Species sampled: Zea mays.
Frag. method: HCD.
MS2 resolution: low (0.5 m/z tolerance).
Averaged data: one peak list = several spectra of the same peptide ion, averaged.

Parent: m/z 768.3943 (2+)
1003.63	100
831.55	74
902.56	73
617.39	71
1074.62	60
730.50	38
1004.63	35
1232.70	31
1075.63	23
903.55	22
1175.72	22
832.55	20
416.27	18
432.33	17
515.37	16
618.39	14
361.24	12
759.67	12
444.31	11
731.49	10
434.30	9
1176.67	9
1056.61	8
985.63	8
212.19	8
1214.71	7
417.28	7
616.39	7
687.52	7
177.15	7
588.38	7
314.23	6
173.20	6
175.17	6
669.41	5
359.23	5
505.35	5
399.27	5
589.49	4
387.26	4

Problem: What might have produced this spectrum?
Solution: VGFGTATATLGQAEGR (0.99)

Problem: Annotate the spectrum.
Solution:
m/z 175.17: y1
m/z 361.24: y3 or b4
m/z 416.27: y8(2+)
m/z 432.33: y4
m/z 434.30: a5
m/z 444.31: b5-18
m/z 505.35: a6
m/z 515.37: b6-18
m/z 588.38: y12(2+)
m/z 616.39: b7-18
m/z 617.39: y6
m/z 618.39: y6+i
m/z 687.52: b8-18
m/z 730.50: y7
m/z 731.49: y7+i
m/z 759.67: p-18(2+)
m/z 831.55: y8
m/z 832.55: y8+i
m/z 902.56: y9
m/z 903.55: y9+i
m/z 985.63: y10-18
m/z 1003.63: y10
m/z 1004.63: y10+i
m/z 1056.61: y11-18
m/z 1074.62: y11
m/z 1075.63: y11+i
m/z 1175.72: y12 or b13
m/z 1214.71: y13-18
m/z 1232.70: y13